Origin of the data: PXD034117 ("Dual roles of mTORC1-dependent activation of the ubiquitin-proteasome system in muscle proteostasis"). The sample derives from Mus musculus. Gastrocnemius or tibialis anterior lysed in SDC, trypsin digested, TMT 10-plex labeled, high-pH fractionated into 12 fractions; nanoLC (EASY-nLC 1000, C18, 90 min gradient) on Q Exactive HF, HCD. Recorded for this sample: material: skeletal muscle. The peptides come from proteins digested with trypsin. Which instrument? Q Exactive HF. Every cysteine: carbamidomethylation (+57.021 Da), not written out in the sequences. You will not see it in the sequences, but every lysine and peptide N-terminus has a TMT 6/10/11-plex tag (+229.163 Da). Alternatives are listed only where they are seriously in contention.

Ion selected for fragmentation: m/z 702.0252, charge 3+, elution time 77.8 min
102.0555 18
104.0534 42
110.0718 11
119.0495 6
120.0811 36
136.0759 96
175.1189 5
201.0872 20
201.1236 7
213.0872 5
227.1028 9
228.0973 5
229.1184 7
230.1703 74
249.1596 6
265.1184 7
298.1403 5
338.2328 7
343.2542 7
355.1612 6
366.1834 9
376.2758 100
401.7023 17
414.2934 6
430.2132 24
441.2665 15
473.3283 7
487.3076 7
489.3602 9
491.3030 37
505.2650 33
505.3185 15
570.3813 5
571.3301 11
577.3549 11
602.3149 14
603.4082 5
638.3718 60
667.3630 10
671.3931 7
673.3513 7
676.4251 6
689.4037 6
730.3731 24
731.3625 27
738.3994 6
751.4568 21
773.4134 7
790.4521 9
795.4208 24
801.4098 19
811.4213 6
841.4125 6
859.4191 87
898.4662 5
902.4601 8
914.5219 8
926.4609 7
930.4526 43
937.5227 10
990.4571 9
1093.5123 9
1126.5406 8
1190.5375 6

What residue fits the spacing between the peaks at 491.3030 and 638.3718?
Peak-to-peak difference 147.0688; matches phenylalanine (F), residue mass 147.0684.

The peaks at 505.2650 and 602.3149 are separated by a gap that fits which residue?
A gap of 97.0499 fits proline (P), residue mass 97.0528.

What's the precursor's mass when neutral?
The neutral mass is 2103.054 Da, from (m/z − 1.00728) × 3.

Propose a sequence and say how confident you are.
M(+15.99)GAPEAGMAEYLFDK (almost certain, 99%)

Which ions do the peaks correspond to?
y1 at 376.2758 | y2 at 491.3030 | y3 at 638.3718 | y4 at 751.4568 | y5 at 914.5219 | b3 at 505.2650 | b4 at 602.3149 | b5 at 731.3625 | b7 at 859.4191 | b8 at 990.4571 | b10 at 1190.5375 | b3-64 at 441.2665 | b5-64 at 667.3630 | b6-64 at 738.3994 | b7-64 at 795.4208 | b7-18 at 841.4125 | b8-64 at 926.4609 | b10-64 at 1126.5406 | int. EA at 201.0872 | int. PE at 227.1028 | int. APE at 298.1403 | int. GAPE at 355.1612 | E immonium at 102.0555 | M immonium at 104.0534 | F immonium at 120.0811 | Y immonium at 136.0759 | intact tag at 230.1703

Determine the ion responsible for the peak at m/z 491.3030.
Identity of m/z 491.3030: y2 - the last 2 residues (DK), charge 1+.